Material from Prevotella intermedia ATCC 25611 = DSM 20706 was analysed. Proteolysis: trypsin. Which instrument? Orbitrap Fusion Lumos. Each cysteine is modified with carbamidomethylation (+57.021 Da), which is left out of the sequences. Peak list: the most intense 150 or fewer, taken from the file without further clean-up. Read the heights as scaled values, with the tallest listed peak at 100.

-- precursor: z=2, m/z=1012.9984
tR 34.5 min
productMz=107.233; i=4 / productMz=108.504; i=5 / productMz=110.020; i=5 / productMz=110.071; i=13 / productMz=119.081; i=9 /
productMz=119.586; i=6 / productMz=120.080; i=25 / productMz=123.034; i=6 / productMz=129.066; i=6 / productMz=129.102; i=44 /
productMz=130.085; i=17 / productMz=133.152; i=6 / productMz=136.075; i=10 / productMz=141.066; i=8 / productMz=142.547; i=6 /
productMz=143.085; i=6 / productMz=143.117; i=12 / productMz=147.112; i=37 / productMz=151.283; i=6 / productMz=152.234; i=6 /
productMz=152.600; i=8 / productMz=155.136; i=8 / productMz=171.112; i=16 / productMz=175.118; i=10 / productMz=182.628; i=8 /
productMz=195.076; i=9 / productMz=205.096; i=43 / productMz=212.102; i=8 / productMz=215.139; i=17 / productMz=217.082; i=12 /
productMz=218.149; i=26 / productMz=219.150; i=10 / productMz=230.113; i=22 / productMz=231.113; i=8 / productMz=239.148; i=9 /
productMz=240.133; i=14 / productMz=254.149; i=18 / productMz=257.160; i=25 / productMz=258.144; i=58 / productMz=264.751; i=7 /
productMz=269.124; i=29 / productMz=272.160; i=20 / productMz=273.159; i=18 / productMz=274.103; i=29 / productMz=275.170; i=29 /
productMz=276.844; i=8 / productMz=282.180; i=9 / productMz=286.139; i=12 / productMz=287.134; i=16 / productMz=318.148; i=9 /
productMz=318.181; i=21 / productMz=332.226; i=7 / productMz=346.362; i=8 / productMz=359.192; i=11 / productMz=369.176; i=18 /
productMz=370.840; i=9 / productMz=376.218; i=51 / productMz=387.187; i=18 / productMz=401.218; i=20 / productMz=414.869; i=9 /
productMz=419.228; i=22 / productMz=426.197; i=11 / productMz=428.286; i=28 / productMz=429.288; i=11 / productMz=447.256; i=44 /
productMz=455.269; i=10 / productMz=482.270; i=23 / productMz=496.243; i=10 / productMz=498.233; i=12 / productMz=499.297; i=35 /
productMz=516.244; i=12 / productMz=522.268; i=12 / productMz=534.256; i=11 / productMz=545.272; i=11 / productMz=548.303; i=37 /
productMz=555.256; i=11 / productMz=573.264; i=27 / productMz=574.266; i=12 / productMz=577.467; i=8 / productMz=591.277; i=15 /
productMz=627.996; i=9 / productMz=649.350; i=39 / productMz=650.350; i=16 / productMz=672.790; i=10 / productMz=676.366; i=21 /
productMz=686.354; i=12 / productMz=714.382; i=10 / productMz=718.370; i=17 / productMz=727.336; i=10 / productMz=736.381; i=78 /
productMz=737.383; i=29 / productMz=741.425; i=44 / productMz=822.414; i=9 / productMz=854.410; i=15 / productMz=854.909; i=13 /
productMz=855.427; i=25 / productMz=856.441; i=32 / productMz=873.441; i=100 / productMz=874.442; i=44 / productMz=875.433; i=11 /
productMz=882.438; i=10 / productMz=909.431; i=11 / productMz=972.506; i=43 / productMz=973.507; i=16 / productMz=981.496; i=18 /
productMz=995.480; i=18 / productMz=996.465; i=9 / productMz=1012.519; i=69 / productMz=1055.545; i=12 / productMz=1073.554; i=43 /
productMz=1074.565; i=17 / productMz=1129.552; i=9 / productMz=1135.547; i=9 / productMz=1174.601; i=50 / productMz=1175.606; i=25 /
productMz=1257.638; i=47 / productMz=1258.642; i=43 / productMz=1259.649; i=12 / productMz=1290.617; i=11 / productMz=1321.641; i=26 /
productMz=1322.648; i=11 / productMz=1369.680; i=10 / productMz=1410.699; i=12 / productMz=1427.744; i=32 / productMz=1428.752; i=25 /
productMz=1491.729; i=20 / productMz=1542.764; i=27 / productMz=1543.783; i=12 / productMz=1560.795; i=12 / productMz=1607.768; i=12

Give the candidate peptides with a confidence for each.
FGITDGLM(ox)TTVHSTTATQK
Conf.: 0.99
Close rivals: none in contention

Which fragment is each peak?
873.44 = y8; 736.38 = y7; 258.14 = y2-NH3; 376.22 = y3; 1174.60 = y11; 1257.64 = y12-CH4SO; 874.44 = y8 isotope; 129.10 = y1-H2O; 447.26 = y4; 1258.64 = y12-CH4SO isotope; 1073.55 = y10; 972.51 = y9; 205.10 = b2; 649.35 = y6; 548.30 = y5; 147.11 = y1; 1427.74 = y14-CH4SO; 274.10 = TDG internal; 737.38 = y7 isotope; 275.17 = y2; 1542.76 = y15-CH4SO; 573.26 = b6-H2O; 1321.64 = y12; 257.16 = y2-H2O; 1428.75 = y14-CH4SO isotope; 1175.61 = y11 isotope; 855.43 = y8-H2O; 120.08 = immonium F; 419.23 = b4; 230.11 = TQ internal; 318.18 = b3; 272.16 = GIT internal; 401.22 = b4-H2O; 1491.73 = y14; 254.15 = GIT-H2O internal; 387.19 = GITD internal; 215.14 = IT internal; 718.37 = y7-H2O; 130.09 = y1-NH3; 1074.57 = y10 isotope; 171.11 = GI internal; 973.51 = y9 isotope; 650.35 = y6 isotope; 591.28 = b6; 854.41 = y16++; 854.91 = y16++ isotope; 110.07 = immonium H; 143.12 = GI-CO internal; 574.27 = b6-H2O isotope; 1259.65 = y12-CH4SO 2nd isotope; 286.14 = DGL internal; 686.35 = b7-H2O; 516.24 = b5-H2O; 217.08 = TD internal; 1055.55 = y10-H2O; 1322.65 = y12 isotope; 359.19 = y3-NH3; 534.26 = b5; 822.41 = y16-CH4SO++; 318.15 = GLM(ox) internal; 212.10 = TQ-H2O internal

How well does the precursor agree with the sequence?
m/z calculated: 1013.0015. Resulting error: -3.1 ppm.